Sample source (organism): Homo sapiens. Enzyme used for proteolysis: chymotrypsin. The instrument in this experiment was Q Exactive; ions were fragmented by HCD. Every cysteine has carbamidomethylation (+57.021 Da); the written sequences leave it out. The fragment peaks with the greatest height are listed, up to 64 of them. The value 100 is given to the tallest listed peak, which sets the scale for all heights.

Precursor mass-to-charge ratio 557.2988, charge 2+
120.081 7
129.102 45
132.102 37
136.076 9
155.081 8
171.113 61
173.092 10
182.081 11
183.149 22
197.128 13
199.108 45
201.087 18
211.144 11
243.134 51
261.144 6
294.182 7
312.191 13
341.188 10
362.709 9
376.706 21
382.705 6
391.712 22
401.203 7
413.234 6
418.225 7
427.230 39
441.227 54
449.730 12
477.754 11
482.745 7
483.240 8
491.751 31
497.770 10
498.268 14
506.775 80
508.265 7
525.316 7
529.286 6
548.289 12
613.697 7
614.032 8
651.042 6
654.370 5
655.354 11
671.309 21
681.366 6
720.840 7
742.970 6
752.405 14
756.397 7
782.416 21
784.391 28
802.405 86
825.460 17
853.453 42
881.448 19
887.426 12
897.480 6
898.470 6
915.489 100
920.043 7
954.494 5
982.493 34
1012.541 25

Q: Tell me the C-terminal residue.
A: L/I = leucine or isoleucine.

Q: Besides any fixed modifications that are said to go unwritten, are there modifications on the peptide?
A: No modification to report.

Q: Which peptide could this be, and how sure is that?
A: TPLGREQAEL
Conf.: almost certain, 99%
Could also be: none

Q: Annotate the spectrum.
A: 132.102: y1; 171.113: a2; 173.092: AE-CO internal; 183.149: PL-CO internal; 199.108: b2; 201.087: AE internal; 211.144: PL internal; 243.134: y2-H2O; 261.144: y2; 294.182: b3-H2O; 312.191: b3; 382.705: b7-H2O++; 391.712: b7++; 418.225: b8-H2O++; 427.230: b8++; 482.745: b9-H2O++; 483.240: b9-NH3++; 491.751: b9++; 497.770: y9-H2O++; 506.775: y9++; 525.316: b5; 548.289: precursor-H2O++; 681.366: PLGREQ internal; 782.416: b7; 784.391: y7-H2O; 802.405: y7; 825.460: a8; 853.453: b8; 897.480: y8-H2O; 898.470: y8-NH3; 915.489: y8; 954.494: a9; 982.493: b9; 1012.541: y9

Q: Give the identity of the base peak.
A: m/z: 915.489 | Ion: y8 | Description: the last 8 residues (LGREQAEL), charge 1+